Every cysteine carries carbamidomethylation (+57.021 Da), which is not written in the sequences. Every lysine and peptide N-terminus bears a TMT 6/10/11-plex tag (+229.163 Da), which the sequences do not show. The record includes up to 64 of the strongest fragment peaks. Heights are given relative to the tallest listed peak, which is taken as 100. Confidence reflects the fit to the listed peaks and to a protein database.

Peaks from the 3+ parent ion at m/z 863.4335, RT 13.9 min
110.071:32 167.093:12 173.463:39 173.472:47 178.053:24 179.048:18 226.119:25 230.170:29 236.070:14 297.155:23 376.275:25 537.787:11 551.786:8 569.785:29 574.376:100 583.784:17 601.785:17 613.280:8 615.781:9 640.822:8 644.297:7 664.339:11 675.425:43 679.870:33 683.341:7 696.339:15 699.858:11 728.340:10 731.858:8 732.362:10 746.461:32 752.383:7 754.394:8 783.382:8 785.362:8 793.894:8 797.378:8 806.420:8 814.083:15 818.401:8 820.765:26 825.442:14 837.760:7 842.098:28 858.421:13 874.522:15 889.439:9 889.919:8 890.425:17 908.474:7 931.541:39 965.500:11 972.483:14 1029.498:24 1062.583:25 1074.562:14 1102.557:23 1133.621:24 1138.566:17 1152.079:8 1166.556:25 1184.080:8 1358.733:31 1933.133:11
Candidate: M(ox)QQQGAM(ox)GHPQAMGQATPTK, probability 99%
Formula: C101[13C]8H180N30[15N]2O34S3; Calculated mass: 2587.2711 Da; Error: +2.9 ppm; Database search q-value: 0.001; Source protein: ARID domain-containing protein (CTHT_0020070, G0S385); Observed mass: 2587.279 Da; Stretches of unproven order: M1-G5, M7-H9, P10-Q11, P18-T19
Fragment annotation: y3 = 574.376, y4 = 675.425, y7 = 931.541, y11++ = 679.870, imm H = 110.071, y5 = 746.461, y11 = 1358.733, cleaved tag = 230.170, p-CH4SO+++ = 842.098, b9-CH4SO = 1166.556, y8 = 1062.583, y1 = 376.275, b8-CH4SO = 1029.498, y9 = 1133.621, int(PQA) = 297.155, y6 = 874.522, b7-CH4SO = 972.483, b6-CH4SO = 825.442, b11++ = 728.340, b6 = 889.439, b9++ = 615.781, int(PQAMGQ) = 613.280, b5 = 818.401

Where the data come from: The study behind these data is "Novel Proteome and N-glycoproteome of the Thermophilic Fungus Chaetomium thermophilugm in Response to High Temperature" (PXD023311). The sample was taken from Thermochaetoides thermophila. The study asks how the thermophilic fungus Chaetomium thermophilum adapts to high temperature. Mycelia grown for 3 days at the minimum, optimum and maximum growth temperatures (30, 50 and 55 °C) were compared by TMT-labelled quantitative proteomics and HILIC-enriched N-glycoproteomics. Experimental condition: strain: CGMCC 3.17990; material: mycelium; medium: CCM medium; time: 3 days growth; temperature: 30, 50 and 55 °C mixed in one TMT set; fraction: 1. Digestion protease: trypsin. Note that the data were acquired on Q Exactive Plus with HCD fragmentation.